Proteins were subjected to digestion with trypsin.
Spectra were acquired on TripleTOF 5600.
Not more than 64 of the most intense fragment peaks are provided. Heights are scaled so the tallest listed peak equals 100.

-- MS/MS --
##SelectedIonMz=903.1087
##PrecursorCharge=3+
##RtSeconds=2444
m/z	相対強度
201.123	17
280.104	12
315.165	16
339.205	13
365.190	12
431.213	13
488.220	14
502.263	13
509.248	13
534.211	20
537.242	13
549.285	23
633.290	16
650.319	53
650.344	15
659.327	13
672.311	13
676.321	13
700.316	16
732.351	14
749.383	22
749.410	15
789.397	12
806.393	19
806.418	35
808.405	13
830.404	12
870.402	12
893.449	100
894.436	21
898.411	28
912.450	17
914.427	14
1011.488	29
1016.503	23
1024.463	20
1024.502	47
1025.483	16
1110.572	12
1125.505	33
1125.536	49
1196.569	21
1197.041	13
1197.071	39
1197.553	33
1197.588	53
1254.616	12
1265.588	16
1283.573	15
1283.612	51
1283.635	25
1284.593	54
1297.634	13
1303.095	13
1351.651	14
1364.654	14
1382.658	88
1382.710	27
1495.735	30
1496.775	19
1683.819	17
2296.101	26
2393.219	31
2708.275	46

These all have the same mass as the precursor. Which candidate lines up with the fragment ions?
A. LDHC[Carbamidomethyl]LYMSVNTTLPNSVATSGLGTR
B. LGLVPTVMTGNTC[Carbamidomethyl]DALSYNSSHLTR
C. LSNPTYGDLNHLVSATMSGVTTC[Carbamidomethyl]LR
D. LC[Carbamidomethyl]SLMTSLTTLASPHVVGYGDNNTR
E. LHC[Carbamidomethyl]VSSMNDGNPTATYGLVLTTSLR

C.

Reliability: 99%
Peak assignments: 893.45 -> y8, 1382.66 -> y13, 650.32 -> y5, 1283.61 -> y12, 1125.54 -> y10, 1024.50 -> y9, 1197.07 -> y22^2, 806.42 -> y7, 1495.74 -> y14, 2296.10 -> y21, 1016.50 -> y19^2, 549.29 -> y4, 1196.57 -> y11, 1683.82 -> b16, 201.12 -> b2, 1265.59 -> y12-H2O, 315.17 -> b3, 633.29 -> y5-NH3, 749.41 -> y6, 1364.65 -> y13-H2O, 676.32 -> b6, 431.21 -> y3-NH3, 1297.63 -> y24^2, 808.41 -> y15-NH3^2, 789.40 -> y7-NH3, 365.19 -> int. LNH